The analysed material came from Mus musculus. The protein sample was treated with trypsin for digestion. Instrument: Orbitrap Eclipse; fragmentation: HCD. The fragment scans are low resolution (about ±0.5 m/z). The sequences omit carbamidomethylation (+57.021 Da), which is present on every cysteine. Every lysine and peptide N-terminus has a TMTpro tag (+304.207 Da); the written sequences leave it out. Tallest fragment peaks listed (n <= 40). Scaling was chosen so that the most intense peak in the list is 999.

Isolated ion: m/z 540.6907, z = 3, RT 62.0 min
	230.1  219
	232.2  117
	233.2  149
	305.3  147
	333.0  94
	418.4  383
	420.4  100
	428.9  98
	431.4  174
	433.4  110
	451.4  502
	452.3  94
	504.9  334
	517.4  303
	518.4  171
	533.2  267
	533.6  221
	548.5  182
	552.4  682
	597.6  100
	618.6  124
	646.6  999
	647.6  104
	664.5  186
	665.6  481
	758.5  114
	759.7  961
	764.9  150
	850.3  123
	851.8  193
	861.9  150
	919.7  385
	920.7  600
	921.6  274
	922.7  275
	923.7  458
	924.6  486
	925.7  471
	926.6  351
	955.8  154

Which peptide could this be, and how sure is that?
DILLPVITK
Probability: 0.99
Runners-up: -

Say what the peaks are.
b1: 420.4
b5++: 428.9
y5++: 431.4
y1-H2O: 433.4
y1: 451.4
y1 isotope: 452.3
y2: 552.4
b3: 646.6
y3: 665.6
b4: 759.7
b6: 955.8